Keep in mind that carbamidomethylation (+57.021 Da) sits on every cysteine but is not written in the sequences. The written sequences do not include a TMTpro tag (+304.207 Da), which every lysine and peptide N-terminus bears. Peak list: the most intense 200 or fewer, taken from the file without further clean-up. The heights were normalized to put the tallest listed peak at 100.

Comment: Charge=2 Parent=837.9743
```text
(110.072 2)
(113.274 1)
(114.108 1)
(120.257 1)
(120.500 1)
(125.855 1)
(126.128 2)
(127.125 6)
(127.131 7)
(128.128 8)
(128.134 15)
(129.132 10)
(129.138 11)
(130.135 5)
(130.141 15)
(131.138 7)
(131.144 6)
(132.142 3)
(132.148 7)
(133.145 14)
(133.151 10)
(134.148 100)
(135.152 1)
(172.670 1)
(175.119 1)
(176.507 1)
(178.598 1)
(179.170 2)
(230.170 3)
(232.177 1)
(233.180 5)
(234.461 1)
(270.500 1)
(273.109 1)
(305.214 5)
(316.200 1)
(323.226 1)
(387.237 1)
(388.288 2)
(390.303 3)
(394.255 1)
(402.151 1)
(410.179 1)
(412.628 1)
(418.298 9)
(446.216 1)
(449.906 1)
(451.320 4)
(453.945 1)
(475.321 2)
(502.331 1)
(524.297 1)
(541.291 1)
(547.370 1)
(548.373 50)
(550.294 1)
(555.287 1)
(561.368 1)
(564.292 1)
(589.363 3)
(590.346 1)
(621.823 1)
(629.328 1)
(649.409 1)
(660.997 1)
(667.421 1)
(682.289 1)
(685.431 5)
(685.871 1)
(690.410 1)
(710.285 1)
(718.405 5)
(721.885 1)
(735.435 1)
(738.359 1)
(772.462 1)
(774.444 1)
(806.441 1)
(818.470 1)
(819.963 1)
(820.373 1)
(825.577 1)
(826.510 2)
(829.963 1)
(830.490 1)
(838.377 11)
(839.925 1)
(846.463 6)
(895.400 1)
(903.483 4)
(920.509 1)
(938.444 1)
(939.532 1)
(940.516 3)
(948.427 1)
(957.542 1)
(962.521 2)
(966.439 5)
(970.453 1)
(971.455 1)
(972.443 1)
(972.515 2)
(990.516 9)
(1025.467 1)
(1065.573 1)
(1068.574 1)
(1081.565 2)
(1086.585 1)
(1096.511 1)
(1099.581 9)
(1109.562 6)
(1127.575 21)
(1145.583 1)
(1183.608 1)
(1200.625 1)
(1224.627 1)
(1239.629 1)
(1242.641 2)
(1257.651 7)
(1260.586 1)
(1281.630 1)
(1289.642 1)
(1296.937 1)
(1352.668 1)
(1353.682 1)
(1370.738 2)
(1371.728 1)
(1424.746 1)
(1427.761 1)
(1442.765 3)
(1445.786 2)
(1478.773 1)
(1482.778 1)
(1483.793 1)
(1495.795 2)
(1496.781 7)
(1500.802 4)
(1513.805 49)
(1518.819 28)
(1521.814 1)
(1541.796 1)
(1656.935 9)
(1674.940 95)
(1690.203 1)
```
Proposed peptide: LGNEQGSHPK
Certainty: 99%
Chemical formula: C60[13C]14H121N17[15N]4O22 | Calculated mass: 1673.9346 Da | Matched intensity: 73% | Cleavages seen: 9 of 9 | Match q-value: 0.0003 | Source protein: Myosin-11 isoform X1 (MYH11, A0A9F5IT46) | Protein positions: 560-569 | Taxon: Python bivittatus | Neutral mass: 1673.934 Da | Stretches of unproven order: none
Fragment annotation:
reporter ion	134.148
parent	1674.940
y2	548.373
b8	1127.575
reporter ion	128.134
reporter ion	130.141
reporter ion	133.145
reporter ion	129.138
reporter ion	133.151
reporter ion	129.132
a8	1099.581
b7	990.516
b1	418.298
reporter ion	128.128
reporter ion	131.138
reporter ion	127.131
reporter ion	132.148
y9	1257.651
b5	846.463
b8-H2O	1109.562
reporter ion	127.125
reporter ion	131.144
reporter ion	130.135
cleaved tag	305.214
y3	685.431
b4	718.405
y1	451.320
b6	903.483
reporter ion	132.142
a1	390.303
b3	589.363
y6-NH3	940.516
a7	962.521
H immonium	110.072
b7-H2O	972.515
b2	475.321
reporter ion	126.128
y7	1086.585
y4	772.462
y9++	629.328
y3-H2O	667.421
y8	1200.625
a4	690.410
y7-H2O	1068.574
b8-H2O++	555.287
a3	561.368
y6	957.542
y6-H2O	939.532
a5	818.470
b8++	564.292
y9-H2O	1239.629
b9	1224.627
reporter ion	135.152
int. QGSH	410.179
y8-NH3	1183.608

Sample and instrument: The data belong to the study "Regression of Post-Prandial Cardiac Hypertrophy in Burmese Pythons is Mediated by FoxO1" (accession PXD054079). Sample source (organism): Python bivittatus. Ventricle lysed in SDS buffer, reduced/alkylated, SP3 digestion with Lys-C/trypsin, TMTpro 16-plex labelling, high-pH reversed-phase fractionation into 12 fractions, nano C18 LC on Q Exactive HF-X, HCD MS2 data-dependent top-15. Experimental condition: material: heart ventricle tissue; mixed: pooled feeding timepoints (TMT multiplex). The digestion used trypsin. Which instrument? Q Exactive HF-X. Charge deconvolution was applied to those fragments whose charge was readable.